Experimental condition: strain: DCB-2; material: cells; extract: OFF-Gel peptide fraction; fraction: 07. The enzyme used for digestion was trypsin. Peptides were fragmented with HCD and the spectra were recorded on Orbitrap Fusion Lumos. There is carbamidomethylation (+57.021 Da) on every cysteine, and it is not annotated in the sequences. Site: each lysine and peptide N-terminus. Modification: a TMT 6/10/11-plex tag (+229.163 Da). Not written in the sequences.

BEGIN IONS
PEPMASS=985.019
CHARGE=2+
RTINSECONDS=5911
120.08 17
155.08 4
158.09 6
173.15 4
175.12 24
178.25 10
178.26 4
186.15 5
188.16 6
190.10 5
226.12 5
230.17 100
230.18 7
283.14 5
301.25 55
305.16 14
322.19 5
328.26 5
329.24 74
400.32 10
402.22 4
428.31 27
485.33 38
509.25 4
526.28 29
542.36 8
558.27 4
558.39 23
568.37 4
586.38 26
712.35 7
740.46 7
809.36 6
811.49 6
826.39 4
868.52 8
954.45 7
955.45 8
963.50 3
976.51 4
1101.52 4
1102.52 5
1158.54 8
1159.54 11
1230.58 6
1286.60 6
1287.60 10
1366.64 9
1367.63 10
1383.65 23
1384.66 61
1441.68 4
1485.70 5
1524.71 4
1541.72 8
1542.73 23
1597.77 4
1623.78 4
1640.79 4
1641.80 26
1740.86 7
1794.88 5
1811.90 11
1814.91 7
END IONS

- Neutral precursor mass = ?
  1968.023 Da, which is the difference m/z − 1.00728 multiplied by 2.

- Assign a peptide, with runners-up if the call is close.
  VVGTPGAGFGANGEGFFR (confident, 99%)

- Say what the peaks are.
  - 175.12: y1+
- 322.19: y2+
- 526.28: y4+
- 712.35: y6+
- 826.39: y7+
- 954.45: y9+
- 1101.52: y10+
- 1158.54: y11+
- 1286.60: y13+
- 1383.65: y14+
- 1541.72: y16+
- 1640.79: y17+
- 329.24: b1+
- 428.31: b2+
- 485.33: b3+
- 586.38: b4+
- 740.46: b6+
- 811.49: b7+
- 868.52: b8+
- 158.09: y1-NH3+
- 305.16: y2-NH3+
- 509.25: y4-NH3+
- 809.36: y7-NH3+
- 1366.64: y14-NH3+
- 1623.78: y17-NH3+
- 568.37: b4-H2O+
- 301.25: a1+
- 400.32: a2+
- 558.39: a4+
- 155.08: internal-PG
- 226.12: internal-PGA
- 283.14: internal-PGAG
- 120.08: immonium F
- 230.17: tag ion
- 955.45: y9+ M+1
- 1102.52: y10+ M+1
- 1159.54: y11+ M+1
- 1367.63: y14-NH3+ M+1

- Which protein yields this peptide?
  LL-diaminopimelate aminotransferase (dapL, Q18T09), residues 372 to 389.